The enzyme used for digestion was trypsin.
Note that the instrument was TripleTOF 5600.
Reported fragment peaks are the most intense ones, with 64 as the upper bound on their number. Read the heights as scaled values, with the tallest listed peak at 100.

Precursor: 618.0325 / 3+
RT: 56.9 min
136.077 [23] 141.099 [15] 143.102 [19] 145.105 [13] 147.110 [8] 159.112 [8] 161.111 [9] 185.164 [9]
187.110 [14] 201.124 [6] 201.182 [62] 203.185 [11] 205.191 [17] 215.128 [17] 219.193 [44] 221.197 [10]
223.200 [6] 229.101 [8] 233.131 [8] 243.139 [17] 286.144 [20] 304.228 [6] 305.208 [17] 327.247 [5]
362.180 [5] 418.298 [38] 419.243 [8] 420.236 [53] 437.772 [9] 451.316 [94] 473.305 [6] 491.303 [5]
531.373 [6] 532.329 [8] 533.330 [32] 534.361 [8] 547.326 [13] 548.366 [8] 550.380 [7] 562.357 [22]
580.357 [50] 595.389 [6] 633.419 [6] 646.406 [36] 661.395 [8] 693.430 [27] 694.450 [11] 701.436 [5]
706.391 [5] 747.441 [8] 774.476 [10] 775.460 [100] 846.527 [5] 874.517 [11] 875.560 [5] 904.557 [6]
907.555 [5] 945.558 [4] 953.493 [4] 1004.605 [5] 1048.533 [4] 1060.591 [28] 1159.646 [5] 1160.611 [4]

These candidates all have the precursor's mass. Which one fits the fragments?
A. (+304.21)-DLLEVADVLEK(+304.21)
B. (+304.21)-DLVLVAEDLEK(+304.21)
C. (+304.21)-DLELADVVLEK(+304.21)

Option A. The b and y ions that match come to 11 for A, 5 for B and 7 for C.

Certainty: 0.99
Peak assignments: 420.236 = b1; 451.316 = y1; 533.330 = b2; 562.357 = y2-H2O; 580.357 = y2; 646.406 = b3; 775.460 = b4; 846.527 = a5; 874.517 = b5; 907.555 = y5; 945.558 = b6; 1060.591 = b7; 1159.646 = b8